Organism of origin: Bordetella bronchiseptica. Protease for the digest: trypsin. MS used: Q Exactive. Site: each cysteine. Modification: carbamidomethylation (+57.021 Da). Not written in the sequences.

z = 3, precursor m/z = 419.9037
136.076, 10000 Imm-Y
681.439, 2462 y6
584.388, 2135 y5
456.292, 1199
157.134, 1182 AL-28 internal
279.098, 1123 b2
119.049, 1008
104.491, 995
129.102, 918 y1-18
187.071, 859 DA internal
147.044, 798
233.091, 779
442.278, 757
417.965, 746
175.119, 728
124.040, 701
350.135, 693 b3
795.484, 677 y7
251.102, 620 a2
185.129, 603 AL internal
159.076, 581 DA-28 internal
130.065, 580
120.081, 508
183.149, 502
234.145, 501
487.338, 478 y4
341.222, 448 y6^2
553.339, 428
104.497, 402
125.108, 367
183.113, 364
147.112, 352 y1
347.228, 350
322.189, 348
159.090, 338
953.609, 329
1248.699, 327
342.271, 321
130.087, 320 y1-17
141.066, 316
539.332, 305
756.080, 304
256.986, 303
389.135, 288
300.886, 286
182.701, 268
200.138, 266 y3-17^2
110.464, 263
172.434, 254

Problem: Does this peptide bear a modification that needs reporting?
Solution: No, there is none to report.

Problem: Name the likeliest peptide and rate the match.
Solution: YDALNPPALRK [very high]

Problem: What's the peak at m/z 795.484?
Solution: The m/z 795.484 peak is y7, meaning the last 7 residues (NPPALRK), charge 1+.